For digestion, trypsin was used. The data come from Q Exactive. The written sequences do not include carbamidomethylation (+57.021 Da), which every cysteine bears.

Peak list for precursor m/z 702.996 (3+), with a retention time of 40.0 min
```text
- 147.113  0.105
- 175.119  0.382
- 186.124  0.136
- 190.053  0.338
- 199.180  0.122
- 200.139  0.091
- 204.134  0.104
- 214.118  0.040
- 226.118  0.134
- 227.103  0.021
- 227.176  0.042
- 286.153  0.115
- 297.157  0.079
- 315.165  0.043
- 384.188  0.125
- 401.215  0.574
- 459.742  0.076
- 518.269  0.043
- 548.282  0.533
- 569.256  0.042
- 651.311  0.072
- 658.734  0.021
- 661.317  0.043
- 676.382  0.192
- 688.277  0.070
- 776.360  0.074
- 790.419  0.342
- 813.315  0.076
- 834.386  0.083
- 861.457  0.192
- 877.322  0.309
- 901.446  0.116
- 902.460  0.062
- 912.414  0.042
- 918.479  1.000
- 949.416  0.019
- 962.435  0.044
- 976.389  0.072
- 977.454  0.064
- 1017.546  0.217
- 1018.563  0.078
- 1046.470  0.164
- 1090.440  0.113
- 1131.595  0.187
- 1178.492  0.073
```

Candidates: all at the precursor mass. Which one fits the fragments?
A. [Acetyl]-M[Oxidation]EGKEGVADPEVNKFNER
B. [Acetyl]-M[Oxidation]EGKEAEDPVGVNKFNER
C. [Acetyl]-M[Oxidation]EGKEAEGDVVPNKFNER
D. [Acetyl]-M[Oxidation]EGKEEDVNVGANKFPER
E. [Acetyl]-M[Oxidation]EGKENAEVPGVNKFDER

Which one? D, [Acetyl]-M[Oxidation]EGKEEDVNVGANKFPER.

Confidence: 0.99
Peak identities: 175.119 is y1; 186.124 is int. GK; 190.053 is b1; 214.118 is int. VN; 227.103 is int. PE; 286.153 is y2-H2O; 297.157 is int. EGK-H2O; 315.165 is int. EGK; 384.188 is y3-NH3; 401.215 is y3; 459.742 is y8++; 548.282 is y4; 569.256 is b5-CH4SO; 676.382 is y5; 790.419 is y6; 861.457 is y7; 877.322 is b7; 901.446 is y8-NH3; 918.479 is y8; 976.389 is b8; 1017.546 is y9; 1090.440 is b9; 1131.595 is y10